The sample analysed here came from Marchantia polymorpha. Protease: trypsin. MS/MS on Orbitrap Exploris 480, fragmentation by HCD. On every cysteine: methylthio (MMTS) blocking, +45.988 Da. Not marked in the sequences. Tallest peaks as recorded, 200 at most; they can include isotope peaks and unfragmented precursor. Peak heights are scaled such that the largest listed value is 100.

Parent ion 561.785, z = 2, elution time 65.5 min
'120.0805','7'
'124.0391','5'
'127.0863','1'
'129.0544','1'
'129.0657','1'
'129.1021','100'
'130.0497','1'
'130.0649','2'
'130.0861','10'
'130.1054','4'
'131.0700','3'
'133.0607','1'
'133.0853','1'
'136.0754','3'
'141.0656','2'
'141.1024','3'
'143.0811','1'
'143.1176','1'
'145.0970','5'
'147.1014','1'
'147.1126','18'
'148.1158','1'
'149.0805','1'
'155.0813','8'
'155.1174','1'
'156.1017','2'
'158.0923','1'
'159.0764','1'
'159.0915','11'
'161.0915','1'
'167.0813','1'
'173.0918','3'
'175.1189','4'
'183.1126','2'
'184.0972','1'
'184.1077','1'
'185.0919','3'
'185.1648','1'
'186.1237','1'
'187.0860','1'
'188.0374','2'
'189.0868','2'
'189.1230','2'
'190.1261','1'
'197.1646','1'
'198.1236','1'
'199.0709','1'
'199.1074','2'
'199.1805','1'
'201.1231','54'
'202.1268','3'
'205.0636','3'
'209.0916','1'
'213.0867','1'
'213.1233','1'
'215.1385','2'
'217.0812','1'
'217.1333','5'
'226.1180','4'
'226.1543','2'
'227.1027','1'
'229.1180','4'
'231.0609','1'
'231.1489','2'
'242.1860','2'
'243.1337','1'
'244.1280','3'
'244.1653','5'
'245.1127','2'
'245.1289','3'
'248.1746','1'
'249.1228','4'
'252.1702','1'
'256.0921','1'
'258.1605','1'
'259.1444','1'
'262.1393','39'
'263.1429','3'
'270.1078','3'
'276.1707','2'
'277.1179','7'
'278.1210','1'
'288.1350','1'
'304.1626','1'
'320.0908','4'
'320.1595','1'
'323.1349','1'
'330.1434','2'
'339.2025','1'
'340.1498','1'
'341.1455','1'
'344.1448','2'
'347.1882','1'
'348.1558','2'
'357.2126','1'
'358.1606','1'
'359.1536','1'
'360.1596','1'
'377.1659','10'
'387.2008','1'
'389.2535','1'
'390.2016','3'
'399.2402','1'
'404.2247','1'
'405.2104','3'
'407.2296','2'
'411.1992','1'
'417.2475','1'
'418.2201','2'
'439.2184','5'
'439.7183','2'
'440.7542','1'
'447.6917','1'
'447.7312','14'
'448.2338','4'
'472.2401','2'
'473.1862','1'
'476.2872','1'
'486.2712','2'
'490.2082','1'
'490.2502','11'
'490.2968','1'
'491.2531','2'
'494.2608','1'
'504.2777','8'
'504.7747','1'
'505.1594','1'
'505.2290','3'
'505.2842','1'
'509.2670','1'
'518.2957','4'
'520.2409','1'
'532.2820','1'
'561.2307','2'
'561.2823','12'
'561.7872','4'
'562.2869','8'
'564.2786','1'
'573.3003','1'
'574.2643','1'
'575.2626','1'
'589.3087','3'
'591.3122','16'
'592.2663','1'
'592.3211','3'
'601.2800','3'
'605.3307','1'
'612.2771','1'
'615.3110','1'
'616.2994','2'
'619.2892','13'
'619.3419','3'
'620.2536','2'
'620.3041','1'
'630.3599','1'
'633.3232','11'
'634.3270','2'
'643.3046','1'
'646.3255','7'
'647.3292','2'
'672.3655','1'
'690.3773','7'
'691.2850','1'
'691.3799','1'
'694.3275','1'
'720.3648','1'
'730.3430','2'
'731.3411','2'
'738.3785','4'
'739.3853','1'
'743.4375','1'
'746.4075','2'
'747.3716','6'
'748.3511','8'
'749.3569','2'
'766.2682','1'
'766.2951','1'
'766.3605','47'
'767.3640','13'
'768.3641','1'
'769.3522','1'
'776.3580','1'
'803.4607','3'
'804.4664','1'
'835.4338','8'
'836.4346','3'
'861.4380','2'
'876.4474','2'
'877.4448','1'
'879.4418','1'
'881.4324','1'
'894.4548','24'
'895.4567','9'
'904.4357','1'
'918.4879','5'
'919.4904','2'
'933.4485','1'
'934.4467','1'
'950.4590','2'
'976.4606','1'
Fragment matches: 147.1126 = y1 +K, 262.1393 = y2 +D, 377.1659 = y3 +D, 490.2502 = y4 +L, 619.2892 = y5 +E, 766.3605 = y6 +F, 894.4548 = y7 +K, 447.7312 = y7++, 229.1180 = b2 +DI, 357.2126 = b3 +K, 504.2777 = b4 +F, 633.3232 = b5 +E, 746.4075 = b6 +L, 861.4380 = b7 +D, 976.4606 = b8 +D, 129.1021 = y1-H2O, 130.0861 = y1-NH3, 244.1280 = y2-H2O, 245.1127 = y2-NH3, 359.1536 = y3-H2O, 472.2401 = y4-H2O, 601.2800 = y5-H2O, 748.3511 = y6-H2O, 876.4474 = y7-H2O, 439.2184 = y7-NH3++, 339.2025 = b3-H2O, 486.2712 = b4-H2O, 615.3110 = b5-H2O, 616.2994 = b5-NH3, 201.1231 = a2, 476.2872 = a4, 605.3307 = a5, 561.7872 = prec++, 215.1385 = int EL-CO, 231.0609 = int DD, 242.1860 = int IK, 243.1337 = int EL, 248.1746 = int KF-CO, 249.1228 = int FE-CO, 276.1707 = int KF, 277.1179 = int FE, 340.1498 = int ELD-H2O, 344.1448 = int LDD, 358.1606 = int ELD, 387.2008 = int KFE-H2O, 389.2535 = int IKF, 390.2016 = int FEL, 405.2104 = int KFE, 473.1862 = int ELDD, 505.2290 = int FELD, 518.2957 = int IKFE, 120.0805 = F immonium, 148.1158 = y1 isotope, 202.1268 = a2 isotope, 263.1429 = y2 isotope, 278.1210 = int FE isotope, 439.7183 = y7-NH3++ isotope, 448.2338 = y7++ isotope, 491.2531 = y4 isotope, 634.3270 = b5 isotope, 749.3569 = y6-H2O isotope, 767.3640 = y6 isotope, 768.3641 = y6 2nd isotope, 877.4448 = y7-H2O isotope, 895.4567 = y7 isotope
Ranking:
1. DIKFELDDK (confidence 99%)
Theoretical neutral mass: 1121.5605 Da
Bonds covered: 7 of 8
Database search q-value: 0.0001
Measured neutral mass: 1121.555 Da
Residues whose order the peaks leave open: D1-I2